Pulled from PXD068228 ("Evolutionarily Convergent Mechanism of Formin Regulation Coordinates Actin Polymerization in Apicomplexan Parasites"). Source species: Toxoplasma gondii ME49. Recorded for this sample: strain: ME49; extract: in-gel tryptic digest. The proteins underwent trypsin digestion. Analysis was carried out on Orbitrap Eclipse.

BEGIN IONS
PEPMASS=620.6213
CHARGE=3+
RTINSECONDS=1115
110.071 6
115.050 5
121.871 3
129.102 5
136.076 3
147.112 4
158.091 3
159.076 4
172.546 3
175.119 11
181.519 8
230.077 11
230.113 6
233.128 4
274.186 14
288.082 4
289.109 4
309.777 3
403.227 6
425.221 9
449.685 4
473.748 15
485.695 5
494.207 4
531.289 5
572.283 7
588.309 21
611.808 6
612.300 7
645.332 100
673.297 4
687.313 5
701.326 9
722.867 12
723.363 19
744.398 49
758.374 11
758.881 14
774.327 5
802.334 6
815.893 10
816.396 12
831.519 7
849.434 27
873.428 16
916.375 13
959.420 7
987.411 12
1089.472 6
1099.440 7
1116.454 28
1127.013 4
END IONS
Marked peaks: 175.119 [y1]; 274.186 [y2]; 403.227 [y3]; 531.289 [y4]; 588.309 [y5]; 645.332 [y6]; 744.398 [y7]; 722.867 [y13++]; 758.374 [y14++]; 815.893 [y15++]; 115.050 [b2]; 230.077 [b3]; 802.334 [b8]; 916.375 [b9]; 987.411 [b10]; 494.207 [b10++]; 1116.454 [b11]; 158.091 [y1-NH3]; 449.685 [b9-H2O++]; 485.695 [b10-NH3++]; 959.420 [a10]; 288.082 [internal GDD]; 723.363 [y13++ iso1]; 758.881 [y14++ iso1]; 816.396 [y15++ iso1]
What it could be:
  GGDDATRENAEVGGQEVR - 99%
Modifications: none | Molecular formula: C72H118N26O32 | Mass error: +0.8 ppm | Explained intensity: 67% | Species: Toxoplasma gondii